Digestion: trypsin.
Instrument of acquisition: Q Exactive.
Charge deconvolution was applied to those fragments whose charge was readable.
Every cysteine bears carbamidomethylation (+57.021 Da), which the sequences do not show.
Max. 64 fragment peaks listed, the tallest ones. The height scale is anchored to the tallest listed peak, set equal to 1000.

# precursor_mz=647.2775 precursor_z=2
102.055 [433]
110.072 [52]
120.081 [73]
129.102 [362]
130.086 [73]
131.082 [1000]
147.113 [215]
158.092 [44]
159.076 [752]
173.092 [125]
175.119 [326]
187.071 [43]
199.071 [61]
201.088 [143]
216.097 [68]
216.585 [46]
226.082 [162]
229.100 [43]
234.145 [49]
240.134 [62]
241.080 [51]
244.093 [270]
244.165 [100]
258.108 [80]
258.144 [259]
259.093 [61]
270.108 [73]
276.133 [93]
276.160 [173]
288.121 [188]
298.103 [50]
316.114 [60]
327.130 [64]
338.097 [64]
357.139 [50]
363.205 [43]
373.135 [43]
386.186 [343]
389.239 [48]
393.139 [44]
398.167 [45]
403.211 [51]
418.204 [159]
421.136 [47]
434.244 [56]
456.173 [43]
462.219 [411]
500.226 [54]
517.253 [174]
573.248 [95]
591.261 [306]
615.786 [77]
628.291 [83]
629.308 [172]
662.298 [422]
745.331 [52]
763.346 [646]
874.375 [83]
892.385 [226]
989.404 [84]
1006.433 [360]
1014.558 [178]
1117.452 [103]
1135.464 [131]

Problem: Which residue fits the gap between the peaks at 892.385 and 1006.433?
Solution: The gap is 114.048, which matches asparagine (N), residue mass 114.043.

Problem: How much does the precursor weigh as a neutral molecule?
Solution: Subtract 1.00728 from the m/z and multiply the result by 2: 1292.540 Da.

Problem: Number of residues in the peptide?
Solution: It has 12 residues.

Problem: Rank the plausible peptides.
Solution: SAENETAEGEEK (prob. 99%)

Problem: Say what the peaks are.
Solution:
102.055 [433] immonium E
110.072 [52] ?
120.081 [73] ?
129.102 [362] y1-H2O
130.086 [73] y1-NH3
131.082 [1000] a2
147.113 [215] y1
158.092 [44] ?
159.076 [752] b2
173.092 [125] TA internal
175.119 [326] ?
187.071 [43] EG internal
199.071 [61] ?
201.088 [143] AE internal
216.097 [68] EN-CO internal
216.585 [46] ?
226.082 [162] EN-H2O internal
229.100 [43] ?
234.145 [49] ?
240.134 [62] ?
241.080 [51] EE-H2O internal
244.093 [270] EN internal
244.165 [100] ?
258.108 [80] AEG internal
258.144 [259] y2-H2O
259.093 [61] EE internal
270.108 [73] b3-H2O
276.133 [93] ?
276.160 [173] ?
288.121 [188] b3
298.103 [50] EGE-H2O internal
316.114 [60] EGE internal
327.130 [64] ?
338.097 [64] ?
357.139 [50] ?
363.205 [43] ?
373.135 [43] ENE internal
386.186 [343] ?
389.239 [48] ?
393.139 [44] ?
398.167 [45] ?
403.211 [51] ?
418.204 [159] ?
421.136 [47] ?
434.244 [56] ?
456.173 [43] ?
462.219 [411] y4
500.226 [54] ?
517.253 [174] ?
573.248 [95] y5-H2O
591.261 [306] y5
615.786 [77] ?
628.291 [83] ?
629.308 [172] ?
662.298 [422] y6
745.331 [52] y7-H2O
763.346 [646] y7
874.375 [83] y8-H2O
892.385 [226] y8
989.404 [84] y9-NH3
1006.433 [360] y9
1014.558 [178] ?
1117.452 [103] y10-H2O
1135.464 [131] y10

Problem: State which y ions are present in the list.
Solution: y1, y4, y5, y6, y7, y8, y9 and y10.

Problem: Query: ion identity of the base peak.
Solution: Peak at m/z 131.082, assigned a2: the first 2 residues (SA), charge 1+, minus CO.

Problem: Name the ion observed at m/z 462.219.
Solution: For m/z 462.219, the assignment is y4: the last 4 residues (GEEK), charge 1+.

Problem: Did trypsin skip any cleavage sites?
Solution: No, none.